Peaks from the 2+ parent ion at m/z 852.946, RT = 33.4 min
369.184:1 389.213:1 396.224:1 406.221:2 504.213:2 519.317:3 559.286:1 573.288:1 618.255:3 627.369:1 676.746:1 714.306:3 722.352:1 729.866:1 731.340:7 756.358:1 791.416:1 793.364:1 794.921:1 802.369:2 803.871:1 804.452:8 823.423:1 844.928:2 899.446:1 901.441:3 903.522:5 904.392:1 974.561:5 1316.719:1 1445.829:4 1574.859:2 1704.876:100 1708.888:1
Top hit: MEKDNIAVGLDIGTTK
Match probability: 0.90
Other candidates: -
Mods: none
Protein match: Cell division protein FtsA (ftsA, A0A1M5FU04)
Location: 1-16
Organism: Flavobacterium johnsoniae
Observed mass: 1703.877 Da
Explained peaks:
| m/z | ion |
|---|---|
| 504.213 | b4 |
| 519.317 | y5 |
| 618.255 | b5 |
| 714.306 | b6-NH3 |
| 731.340 | b6 |
| 802.369 | b7 |
| 804.452 | y8 |
| 901.441 | b8 |
| 903.522 | y9 |
| 974.561 | y10 |
| 1316.719 | y13 |

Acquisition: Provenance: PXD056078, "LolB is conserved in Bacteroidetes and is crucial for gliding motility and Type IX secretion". The specimen is from Flavobacterium johnsoniae. The digesting enzyme was trypsin. Data acquired on timsTOF Pro.